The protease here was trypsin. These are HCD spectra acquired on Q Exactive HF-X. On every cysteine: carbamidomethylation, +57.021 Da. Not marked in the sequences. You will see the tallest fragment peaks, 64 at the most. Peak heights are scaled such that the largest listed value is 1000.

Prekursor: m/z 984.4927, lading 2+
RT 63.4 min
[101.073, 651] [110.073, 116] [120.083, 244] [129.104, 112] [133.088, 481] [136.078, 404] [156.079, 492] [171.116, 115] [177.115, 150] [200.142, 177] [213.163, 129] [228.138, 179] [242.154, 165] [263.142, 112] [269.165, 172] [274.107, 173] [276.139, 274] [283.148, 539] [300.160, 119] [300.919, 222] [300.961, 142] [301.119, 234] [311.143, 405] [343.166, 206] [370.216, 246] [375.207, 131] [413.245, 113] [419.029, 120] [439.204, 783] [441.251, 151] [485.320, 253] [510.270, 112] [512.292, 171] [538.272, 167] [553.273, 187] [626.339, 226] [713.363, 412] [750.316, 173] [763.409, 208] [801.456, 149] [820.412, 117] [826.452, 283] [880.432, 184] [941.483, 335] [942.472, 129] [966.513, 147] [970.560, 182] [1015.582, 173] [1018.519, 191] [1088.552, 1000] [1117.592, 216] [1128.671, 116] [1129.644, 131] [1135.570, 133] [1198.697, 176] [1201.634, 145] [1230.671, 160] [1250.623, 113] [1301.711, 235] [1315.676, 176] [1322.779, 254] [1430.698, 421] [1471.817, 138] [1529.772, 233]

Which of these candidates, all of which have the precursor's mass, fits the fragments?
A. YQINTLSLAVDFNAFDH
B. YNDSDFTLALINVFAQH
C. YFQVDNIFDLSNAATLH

Answer: C

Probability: 99%
Peak assignments: [(101.07, "imm. Q"), (110.07, "imm. H"), (120.08, "imm. F"), (136.08, "imm. Y"), (156.08, "y(1)"), (200.14, "int. QV-CO"), (228.14, "int. QV"), (269.17, "y(2)"), (276.14, "int. FQ"), (283.15, "a(2)"), (311.14, "b(2)"), (343.17, "int. QVD"), (370.22, "y(3)"), (375.21, "int. FQV"), (439.20, "b(3)"), (441.25, "y(4)"), (512.29, "y(5)"), (538.27, "b(4)"), (626.34, "y(6)"), (713.36, "y(7)"), (750.32, "b(6)-NH3"), (820.41, "y(15)-H2O 2+"), (826.45, "y(8)"), (880.43, "b(7)"), (941.48, "y(9)"), (1088.55, "y(10)"), (1201.63, "y(11)"), (1315.68, "y(12)"), (1430.70, "y(13)"), (1529.77, "y(14)")]